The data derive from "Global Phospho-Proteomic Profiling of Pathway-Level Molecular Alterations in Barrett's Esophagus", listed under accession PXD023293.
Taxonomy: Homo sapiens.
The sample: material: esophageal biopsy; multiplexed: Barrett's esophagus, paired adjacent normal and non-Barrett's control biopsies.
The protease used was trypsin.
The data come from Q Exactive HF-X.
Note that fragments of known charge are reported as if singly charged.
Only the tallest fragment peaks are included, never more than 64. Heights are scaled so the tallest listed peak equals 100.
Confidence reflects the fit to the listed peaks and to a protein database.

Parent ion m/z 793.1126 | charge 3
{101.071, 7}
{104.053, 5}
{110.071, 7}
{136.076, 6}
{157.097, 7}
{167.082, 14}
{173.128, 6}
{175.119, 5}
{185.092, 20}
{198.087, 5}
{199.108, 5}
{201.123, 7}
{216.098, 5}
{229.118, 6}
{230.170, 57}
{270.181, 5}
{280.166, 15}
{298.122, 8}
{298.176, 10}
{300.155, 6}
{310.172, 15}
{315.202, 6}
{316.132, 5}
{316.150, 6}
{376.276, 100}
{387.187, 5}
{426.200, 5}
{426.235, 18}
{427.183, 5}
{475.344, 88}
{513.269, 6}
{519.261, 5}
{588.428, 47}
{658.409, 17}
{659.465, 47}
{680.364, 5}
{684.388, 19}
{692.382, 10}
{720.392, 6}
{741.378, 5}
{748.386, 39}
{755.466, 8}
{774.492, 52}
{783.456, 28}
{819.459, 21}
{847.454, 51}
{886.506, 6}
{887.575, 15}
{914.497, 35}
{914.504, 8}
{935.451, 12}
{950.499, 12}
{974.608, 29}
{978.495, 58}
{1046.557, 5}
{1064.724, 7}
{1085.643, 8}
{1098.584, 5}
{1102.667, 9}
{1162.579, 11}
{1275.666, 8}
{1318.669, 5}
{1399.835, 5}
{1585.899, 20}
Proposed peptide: M[Oxidation]NK[TMT6plex]EVMPSIQSLDALVK[TMT6plex] (0.99)
PTMs: oxidation on M1, a TMT 6/10/11-plex tag on K3 and a TMT 6/10/11-plex tag on K17; Formula: C98[13C]8H183N23[15N]2O31S2; Calculated mass: 2376.3162 Da; Mass error: -0.1 ppm; Explained intensity: 86%; Bonds covered: 13 of 16; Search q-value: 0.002; Protein match: Gastrokine-1 (GKN1, Q9NS71); Position in protein: 86-102; Protein's organism: Homo sapiens; Neutral mass: 2376.316 Da; Order not shown by the fragments: M1-K3, P7-S8
Fragment ions: {"376.276": "y1", "475.344": "y2", "588.428": "y3", "659.465": "y4", "774.492": "y5", "887.575": "y6", "974.608": "y7", "1102.667": "y8", "1399.835": "y11", "310.172": "b3^2", "748.386": "b4", "847.454": "b5", "978.495": "b6", "1162.579": "b8", "1275.666": "b9", "1085.643": "y8-17", "198.087": "b2-64", "684.388": "b4-64", "783.456": "b5-64", "914.497": "b6-64", "1098.584": "b8-64", "720.392": "a4", "819.459": "a5", "950.499": "a6", "157.097": "internal PS-28", "167.082": "internal PS-18", "173.128": "internal SI-28", "185.092": "internal PS", "201.123": "internal SI", "216.098": "internal QS", "229.118": "internal EV", "280.166": "internal PSI-18", "298.122": "internal MPS-18", "298.176": "internal PSI", "300.155": "internal LDA", "316.132": "internal MPS", "316.150": "internal SLD", "387.187": "internal SLDA", "426.235": "internal PSIQ", "513.269": "internal PSIQS", "101.071": "immonium Q", "104.053": "immonium M", "230.170": "cleaved tag"}